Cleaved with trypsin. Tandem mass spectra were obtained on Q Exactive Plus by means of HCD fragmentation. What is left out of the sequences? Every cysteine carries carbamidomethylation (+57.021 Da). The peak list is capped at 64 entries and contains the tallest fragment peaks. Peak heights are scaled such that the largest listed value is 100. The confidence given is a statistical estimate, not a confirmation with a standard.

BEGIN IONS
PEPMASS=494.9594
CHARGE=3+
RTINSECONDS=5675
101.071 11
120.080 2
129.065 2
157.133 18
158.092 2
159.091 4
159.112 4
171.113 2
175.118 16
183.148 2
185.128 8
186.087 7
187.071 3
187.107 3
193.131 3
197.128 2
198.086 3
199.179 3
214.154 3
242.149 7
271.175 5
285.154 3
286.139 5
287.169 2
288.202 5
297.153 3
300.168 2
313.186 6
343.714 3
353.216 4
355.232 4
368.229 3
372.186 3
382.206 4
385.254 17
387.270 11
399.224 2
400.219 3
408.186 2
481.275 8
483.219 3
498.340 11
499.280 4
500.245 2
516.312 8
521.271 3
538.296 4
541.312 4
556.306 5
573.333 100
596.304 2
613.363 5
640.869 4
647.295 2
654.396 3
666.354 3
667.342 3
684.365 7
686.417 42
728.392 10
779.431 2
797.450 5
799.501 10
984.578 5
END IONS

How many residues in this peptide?
Length: 14 residues.

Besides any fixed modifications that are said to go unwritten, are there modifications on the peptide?
No reportable modification.

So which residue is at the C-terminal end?
R = arginine.

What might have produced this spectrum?
- ALQSVGQIIGEVLR, 99%

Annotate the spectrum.
Imm-Q 101.071 | a2 157.133 | y1-NH3 158.092 | internal-SV-CO 159.112 | internal-IG 171.113 | y1 175.118 | b2 185.128 | internal-GQ 186.087 | internal-GE 187.071 | internal-SV 187.107 | internal-LQ-CO 214.154 | internal-LQ 242.149 | y2-NH3 271.175 | internal-VGQ 285.154 | internal-GEV 286.139 | y5^2 287.169 | y2 288.202 | b3 313.186 | y6^2 343.714 | internal-QII 355.232 | internal-QSVG 372.186 | b4-H2O 382.206 | y3 387.270 | internal-IGEV 399.224 | b4 400.219 | b5-H2O 481.275 | y4 516.312 | b6-H2O 538.296 | b6 556.306 | y5 573.333 | y12-H2O^2 640.869 | b7-H2O 666.354 | b7-NH3 667.342 | b7 684.365 | y6 686.417 | b8-H2O 779.431 | b8 797.450 | y7 799.501 | y9 984.578

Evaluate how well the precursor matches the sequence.
m/z calculated: 494.9595. Resulting error: -0.1 ppm.